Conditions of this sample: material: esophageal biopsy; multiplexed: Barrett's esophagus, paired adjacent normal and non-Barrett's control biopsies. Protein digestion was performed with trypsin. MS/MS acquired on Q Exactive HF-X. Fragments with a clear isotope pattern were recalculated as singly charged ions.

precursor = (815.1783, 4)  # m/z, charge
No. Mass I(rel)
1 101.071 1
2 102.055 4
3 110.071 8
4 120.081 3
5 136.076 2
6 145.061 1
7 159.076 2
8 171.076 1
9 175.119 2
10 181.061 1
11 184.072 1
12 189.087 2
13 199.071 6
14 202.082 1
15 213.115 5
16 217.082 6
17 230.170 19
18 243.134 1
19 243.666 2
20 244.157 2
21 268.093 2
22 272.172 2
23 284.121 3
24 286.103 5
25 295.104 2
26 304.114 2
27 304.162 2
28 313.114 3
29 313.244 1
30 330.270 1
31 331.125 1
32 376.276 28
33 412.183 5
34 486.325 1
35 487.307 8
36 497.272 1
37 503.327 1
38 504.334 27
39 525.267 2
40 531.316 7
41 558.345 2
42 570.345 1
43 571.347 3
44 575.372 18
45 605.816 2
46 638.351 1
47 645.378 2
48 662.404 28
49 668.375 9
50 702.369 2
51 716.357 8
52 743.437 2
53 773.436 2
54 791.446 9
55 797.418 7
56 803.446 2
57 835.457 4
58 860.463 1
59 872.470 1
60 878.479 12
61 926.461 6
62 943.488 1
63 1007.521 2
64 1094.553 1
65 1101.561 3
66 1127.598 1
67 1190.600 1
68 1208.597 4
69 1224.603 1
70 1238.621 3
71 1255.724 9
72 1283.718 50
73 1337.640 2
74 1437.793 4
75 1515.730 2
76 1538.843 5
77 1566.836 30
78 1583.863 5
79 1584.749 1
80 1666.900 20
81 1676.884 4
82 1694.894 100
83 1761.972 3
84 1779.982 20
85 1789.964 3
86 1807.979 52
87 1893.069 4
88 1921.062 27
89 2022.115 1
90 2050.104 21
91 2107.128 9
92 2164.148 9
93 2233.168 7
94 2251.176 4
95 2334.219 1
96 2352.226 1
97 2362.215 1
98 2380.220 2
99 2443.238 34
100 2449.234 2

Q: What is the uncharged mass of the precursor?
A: 3256.684 Da, i.e. (m/z − 1.00728) × 4.

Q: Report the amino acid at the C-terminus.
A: Residue: lysine (K).

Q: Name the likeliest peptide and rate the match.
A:
1) [TMT6plex]-GMLHEEK[TMT6plex]PGEQILEGGSESESAQK[TMT6plex] (very high, 99%)

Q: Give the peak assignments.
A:
1694.894	b11
1807.979	b12
1283.718	b7
1566.836	b10
376.276	y1
662.404	y4
504.334	y2
1921.062	b13
2050.104	b14
1779.982	a12
1666.900	a11
230.170	intact tag
575.372	y3
878.479	y6
668.375	b4
2107.128	b15
2164.148	b16
791.446	y5
1255.724	a7
487.307	y2-NH3
110.071	immonium H
2233.168	b17-H2O
531.316	b3
797.418	b5
926.461	b6
199.071	int(SE-H2O)
217.082	int(SE)
412.183	int(PGEQ)
286.103	int(SES-H2O)
1538.843	a10
1208.597	y10
1893.069	a13
2251.176	b17
102.055	immonium E
1676.884	b11-H2O
1437.793	b9
1789.964	b12-H2O
189.087	int(SE-CO)
304.114	int(SES)
525.267	int(PGEQI)
773.436	y5-H2O
2449.234	b19-H2O
159.076	int(SA)
1007.521	y7
645.378	y4-NH3
244.157	y2-NH3^2
1337.640	y11
558.345	y3-NH3
2380.220	b18
101.071	immonium Q
2352.226	a18
1094.553	y8
202.082	int(GGS)
145.061	int(GS)
486.325	y2-H2O
243.134	int(LE)
860.463	y6-H2O
331.125	int(EGGS)
2362.215	b18-H2O
503.327	a3
2022.115	a14
638.351	int(PGEQIL)
184.072	int(GGS-H2O)

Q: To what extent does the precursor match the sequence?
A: theoretical_mz=815.1786; error=-0.4 ppm.